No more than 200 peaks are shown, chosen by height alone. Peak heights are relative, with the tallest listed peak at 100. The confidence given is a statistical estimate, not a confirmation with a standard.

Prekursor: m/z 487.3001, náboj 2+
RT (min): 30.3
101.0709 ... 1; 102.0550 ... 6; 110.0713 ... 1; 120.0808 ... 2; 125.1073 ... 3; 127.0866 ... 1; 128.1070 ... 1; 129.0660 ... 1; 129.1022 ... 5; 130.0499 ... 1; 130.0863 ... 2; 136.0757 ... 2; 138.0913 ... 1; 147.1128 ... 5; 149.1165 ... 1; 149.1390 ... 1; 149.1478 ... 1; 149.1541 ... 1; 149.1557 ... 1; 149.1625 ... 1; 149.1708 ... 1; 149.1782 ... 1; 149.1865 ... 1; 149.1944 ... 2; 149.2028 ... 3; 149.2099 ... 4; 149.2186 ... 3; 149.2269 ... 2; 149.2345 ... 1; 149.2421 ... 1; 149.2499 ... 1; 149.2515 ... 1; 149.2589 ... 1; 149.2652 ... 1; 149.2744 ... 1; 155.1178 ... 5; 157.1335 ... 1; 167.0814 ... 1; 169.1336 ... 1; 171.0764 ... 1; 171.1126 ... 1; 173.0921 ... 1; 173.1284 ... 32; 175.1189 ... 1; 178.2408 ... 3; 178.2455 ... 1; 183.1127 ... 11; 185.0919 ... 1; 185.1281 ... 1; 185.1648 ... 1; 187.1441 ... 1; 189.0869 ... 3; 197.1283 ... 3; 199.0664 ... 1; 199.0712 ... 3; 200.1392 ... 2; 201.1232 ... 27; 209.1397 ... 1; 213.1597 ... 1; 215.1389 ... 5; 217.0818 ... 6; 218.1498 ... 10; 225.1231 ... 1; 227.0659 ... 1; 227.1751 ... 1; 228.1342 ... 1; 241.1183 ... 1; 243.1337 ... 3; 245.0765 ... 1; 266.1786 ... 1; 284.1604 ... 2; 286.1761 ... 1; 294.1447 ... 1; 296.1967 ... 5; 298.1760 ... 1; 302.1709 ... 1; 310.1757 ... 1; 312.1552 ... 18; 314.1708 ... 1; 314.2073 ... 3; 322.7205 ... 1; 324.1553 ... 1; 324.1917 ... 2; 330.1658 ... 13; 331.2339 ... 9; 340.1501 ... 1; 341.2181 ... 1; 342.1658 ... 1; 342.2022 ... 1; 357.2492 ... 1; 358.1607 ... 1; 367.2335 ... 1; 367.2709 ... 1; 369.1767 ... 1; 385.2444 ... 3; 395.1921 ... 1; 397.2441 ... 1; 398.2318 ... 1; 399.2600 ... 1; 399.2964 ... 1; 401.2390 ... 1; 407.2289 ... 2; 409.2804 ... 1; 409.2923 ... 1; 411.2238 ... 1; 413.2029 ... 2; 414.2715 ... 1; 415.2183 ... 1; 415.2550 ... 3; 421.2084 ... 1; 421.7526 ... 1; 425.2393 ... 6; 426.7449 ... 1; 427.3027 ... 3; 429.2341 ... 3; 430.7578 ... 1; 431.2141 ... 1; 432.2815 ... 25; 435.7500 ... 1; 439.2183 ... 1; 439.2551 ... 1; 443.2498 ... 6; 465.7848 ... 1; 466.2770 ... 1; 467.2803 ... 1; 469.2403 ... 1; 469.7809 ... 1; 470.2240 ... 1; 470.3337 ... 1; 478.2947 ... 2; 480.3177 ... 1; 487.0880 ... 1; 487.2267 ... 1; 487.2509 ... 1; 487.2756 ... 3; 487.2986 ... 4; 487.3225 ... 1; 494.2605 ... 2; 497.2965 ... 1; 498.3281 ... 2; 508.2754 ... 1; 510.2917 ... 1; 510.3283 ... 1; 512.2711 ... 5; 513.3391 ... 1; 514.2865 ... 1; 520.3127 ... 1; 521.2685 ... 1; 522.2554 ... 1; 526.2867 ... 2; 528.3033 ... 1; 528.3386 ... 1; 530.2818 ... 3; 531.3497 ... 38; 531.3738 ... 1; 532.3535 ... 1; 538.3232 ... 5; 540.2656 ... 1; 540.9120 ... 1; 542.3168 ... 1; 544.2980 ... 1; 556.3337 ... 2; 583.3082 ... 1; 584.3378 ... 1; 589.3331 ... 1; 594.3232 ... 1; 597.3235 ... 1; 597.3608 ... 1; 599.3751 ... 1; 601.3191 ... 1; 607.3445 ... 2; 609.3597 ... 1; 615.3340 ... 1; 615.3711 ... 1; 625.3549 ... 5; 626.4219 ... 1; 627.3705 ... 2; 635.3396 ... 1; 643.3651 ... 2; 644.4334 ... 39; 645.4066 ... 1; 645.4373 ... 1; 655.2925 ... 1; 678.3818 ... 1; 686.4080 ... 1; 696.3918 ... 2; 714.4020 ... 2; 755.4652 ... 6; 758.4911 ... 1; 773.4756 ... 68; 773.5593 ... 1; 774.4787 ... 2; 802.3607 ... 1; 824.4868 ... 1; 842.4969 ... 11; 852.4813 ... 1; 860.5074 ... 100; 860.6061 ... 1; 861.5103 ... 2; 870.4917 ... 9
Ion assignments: {"147.1128": "y1+", "218.1498": "y2+", "331.2339": "y3+", "432.2815": "y4+", "531.3497": "y5+", "266.1786": "y5++", "644.4334": "y6+", "322.7205": "y6++", "773.4756": "y7+", "860.5074": "y8+", "430.7578": "y8++", "201.1232": "b2+", "330.1658": "b3+", "443.2498": "b4+", "542.3168": "b5+", "643.3651": "b6+", "129.1022": "y1-H2O+", "130.0863": "y1-NH3+", "200.1392": "y2-H2O+", "314.2073": "y3-NH3+", "414.2715": "y4-H2O+", "415.2550": "y4-NH3+", "513.3391": "y5-H2O+", "626.4219": "y6-H2O+", "755.4652": "y7-H2O+", "842.4969": "y8-H2O+", "421.7526": "y8-H2O++", "183.1127": "b2-H2O+", "312.1552": "b3-H2O+", "425.2393": "b4-H2O+", "625.3549": "b6-H2O+", "173.1284": "a2+", "302.1709": "a3+", "615.3711": "a6+", "478.2947": "parent-H2O++", "487.2986": "parent++", "157.1335": "internal-LA-CO", "185.1281": "internal-LA", "185.1648": "internal-IV-CO", "187.1441": "internal-TL-CO", "189.0869": "internal-SE-CO", "197.1283": "internal-TL-H2O", "199.0712": "internal-SE-H2O", "213.1597": "internal-IV", "215.1389": "internal-TL", "217.0818": "internal-SE", "225.1231": "internal-EI-H2O", "243.1337": "internal-EI", "286.1761": "internal-TLA", "324.1917": "internal-EIV-H2O", "342.2022": "internal-EIV", "385.2444": "internal-VTLA", "429.2341": "internal-SEIV", "102.0550": "immonium E", "532.3535": "y5+ isotope", "645.4373": "y6+ isotope", "774.4787": "y7+ isotope", "861.5103": "y8+ isotope"}
Putative peptide: LSEIVTLAK
Assignment confidence: firm
Also possible: n/a
Calculated mass: 972.5855 Da | Bonds covered: 8 of 8 | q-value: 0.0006 | Protein: Succinate--CoA ligase [ADP-forming] subunit beta, mitochondrial (SUCLA2, Q9P2R7) | Location: 443-451 | Species: Homo sapiens | Precursor neutral mass: 972.586 Da

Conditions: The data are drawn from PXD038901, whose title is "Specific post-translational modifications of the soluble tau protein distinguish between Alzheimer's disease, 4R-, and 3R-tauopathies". Sample species: Homo sapiens. Experimental condition: material: post mortem brain cortex. Digestion of the proteins employed trypsin. Mass spectrometer: Orbitrap Fusion Lumos. Fragmentation method: HCD.